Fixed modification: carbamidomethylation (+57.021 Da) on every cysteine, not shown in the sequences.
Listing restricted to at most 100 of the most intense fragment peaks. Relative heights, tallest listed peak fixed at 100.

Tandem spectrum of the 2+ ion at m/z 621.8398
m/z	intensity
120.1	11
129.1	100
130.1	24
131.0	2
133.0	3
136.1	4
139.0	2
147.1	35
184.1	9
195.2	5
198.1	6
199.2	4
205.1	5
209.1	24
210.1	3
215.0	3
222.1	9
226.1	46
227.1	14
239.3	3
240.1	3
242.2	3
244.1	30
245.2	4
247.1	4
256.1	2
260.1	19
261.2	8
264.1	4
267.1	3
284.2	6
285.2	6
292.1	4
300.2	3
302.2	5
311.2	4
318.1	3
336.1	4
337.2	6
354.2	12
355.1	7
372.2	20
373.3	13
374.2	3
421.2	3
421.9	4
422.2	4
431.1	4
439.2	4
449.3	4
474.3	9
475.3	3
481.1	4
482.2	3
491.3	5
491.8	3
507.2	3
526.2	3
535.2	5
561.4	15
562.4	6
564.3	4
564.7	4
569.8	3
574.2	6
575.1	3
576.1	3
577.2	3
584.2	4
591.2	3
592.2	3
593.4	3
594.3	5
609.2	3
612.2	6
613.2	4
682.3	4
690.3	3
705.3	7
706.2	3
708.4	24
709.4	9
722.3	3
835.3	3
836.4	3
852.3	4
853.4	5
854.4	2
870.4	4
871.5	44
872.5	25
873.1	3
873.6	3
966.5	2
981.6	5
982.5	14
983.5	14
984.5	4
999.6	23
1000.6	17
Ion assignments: 147.1 y1 +K; 260.1 y2 +I; 373.3 y3 +L; 474.3 y4 +T; 561.4 y5 +S; 708.4 y6 +F; 871.5 y7 +Y; 999.6 y8 +Q; 244.1 b2 +DK; 372.2 b3 +Q; 535.2 b4 +Y; 682.3 b5 +F; 870.4 b7 +ST; 983.5 b8 +L; 129.1 y1-H2O; 242.2 y2-H2O; 981.6 y8-H2O; 982.5 y8-NH3; 226.1 b2-H2O; 354.2 b3-H2O; 966.5 b8-NH3; 507.2 a4; 120.1 immonium F; 136.1 immonium Y; 374.2 y3 iso1; 475.3 y4 iso1; 562.4 y5 iso1; 709.4 y6 iso1; 872.5 y7 iso1; 984.5 b8 iso1; 1000.6 y8 iso1
Candidate: DKQYFSTLIK, probability 0.99
Mods: none
Error: -0.4 ppm
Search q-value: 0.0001
From protein: Chitinase-3-like protein 1 (Chi3l1, Q61362)
Position in protein: 155-164

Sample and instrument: Sample from Mus musculus. Digested with trypsin. Fragments were measured at unit resolution, so match them within 0.5 m/z.